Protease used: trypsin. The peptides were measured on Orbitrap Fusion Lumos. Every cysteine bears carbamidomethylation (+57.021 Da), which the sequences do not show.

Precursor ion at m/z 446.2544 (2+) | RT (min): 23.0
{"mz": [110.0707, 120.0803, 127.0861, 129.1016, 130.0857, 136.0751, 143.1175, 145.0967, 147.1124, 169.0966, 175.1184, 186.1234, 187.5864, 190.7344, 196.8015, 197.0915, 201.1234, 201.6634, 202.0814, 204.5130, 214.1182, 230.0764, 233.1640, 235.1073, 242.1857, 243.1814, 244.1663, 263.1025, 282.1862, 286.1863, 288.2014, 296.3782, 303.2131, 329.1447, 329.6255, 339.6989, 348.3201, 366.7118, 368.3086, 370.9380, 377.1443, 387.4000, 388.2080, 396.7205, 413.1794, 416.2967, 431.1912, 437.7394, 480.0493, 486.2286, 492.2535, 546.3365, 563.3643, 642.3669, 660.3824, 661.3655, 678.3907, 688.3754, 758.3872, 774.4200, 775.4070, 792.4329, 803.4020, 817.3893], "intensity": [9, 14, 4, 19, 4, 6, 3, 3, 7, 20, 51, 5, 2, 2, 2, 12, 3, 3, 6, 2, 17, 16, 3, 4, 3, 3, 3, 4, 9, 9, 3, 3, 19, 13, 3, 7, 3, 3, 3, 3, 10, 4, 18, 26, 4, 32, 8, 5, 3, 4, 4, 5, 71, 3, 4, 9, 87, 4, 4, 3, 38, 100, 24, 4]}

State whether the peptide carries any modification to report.
No, there is none to report.

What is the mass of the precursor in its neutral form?
It comes to 890.494 Da, via (m/z − 1.00728) × 2.

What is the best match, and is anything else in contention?
VNDFIKR
Conf.: very strong

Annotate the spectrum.
120.0803 immonium F | 175.1184 y(1) | 186.1234 a(2) | 197.0915 b(2)-NH3 | 202.0814 internal ND-CO | 214.1182 b(2) | 230.0764 internal ND | 235.1073 internal DF-CO | 242.1857 internal IK | 263.1025 internal DF | 282.1862 y(4)(2+) | 286.1863 y(2)-NH3 | 303.2131 y(2) | 329.1447 b(3) | 339.6989 y(5)(2+) | 377.1443 internal NDF | 388.2080 y(6)-NH3(2+) | 396.7205 y(6)(2+) | 416.2967 y(3) | 437.7394 precursor-NH3(2+) | 546.3365 y(4)-NH3 | 563.3643 y(4) | 660.3824 y(5)-H2O | 661.3655 y(5)-NH3 | 678.3907 y(5) | 774.4200 y(6)-H2O | 775.4070 y(6)-NH3 | 792.4329 y(6)

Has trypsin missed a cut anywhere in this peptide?
1, namely after K6.

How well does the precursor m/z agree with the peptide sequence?
A theoretical m/z of 446.2560 puts the error at -3.5 ppm.

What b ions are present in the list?
b2 and b3.

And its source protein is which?
Glutamyl-tRNA synthetase (Fjoh_1005, A5FL88), residues 526 to 532.